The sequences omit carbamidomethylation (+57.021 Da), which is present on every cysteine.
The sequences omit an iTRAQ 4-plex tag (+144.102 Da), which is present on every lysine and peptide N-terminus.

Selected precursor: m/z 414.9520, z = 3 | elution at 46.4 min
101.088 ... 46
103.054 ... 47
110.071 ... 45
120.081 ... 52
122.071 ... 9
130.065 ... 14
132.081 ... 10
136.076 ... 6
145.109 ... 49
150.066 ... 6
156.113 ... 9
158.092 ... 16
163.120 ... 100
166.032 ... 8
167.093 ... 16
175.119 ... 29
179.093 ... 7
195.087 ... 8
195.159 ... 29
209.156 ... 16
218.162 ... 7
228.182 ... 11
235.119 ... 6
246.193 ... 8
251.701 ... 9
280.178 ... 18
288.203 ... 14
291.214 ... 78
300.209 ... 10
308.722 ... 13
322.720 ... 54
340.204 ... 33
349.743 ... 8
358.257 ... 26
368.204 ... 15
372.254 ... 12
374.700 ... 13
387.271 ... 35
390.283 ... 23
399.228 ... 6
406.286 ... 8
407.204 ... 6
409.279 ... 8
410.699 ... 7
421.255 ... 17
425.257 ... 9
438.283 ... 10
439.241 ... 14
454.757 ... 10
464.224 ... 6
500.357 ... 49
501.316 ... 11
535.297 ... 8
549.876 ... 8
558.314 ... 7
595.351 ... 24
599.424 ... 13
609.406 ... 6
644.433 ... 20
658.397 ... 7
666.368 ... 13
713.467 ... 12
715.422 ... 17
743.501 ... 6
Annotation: [(175.12, "y1"), (288.20, "y2"), (387.27, "y3"), (500.36, "y4"), (599.42, "y5"), (713.47, "y6"), (209.16, "b1^2"), (644.43, "b3"), (322.72, "b3^2"), (743.50, "b4"), (372.25, "b4^2"), (158.09, "y1-NH3"), (409.28, "precursor-NH3^3"), (145.11, "whole tag")]
Peptide: KINVIVLR
Confidence: 0.99
Lower-ranked matches: n/a
Modifications: only the fixed ones | Precursor error: -6.9 ppm | Intensity explained: 27% | Bonds covered: 7 of 7 | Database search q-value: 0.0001

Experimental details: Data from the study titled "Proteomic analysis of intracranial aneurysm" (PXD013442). Organism(s): Homo sapiens. Sample conditions: material: brain vessel tissue; groups in itraq mix: control and three intracranial aneurysm subgroups (pooled). Cleaved with trypsin. Tandem mass spectra were obtained on LTQ Orbitrap by means of HCD fragmentation.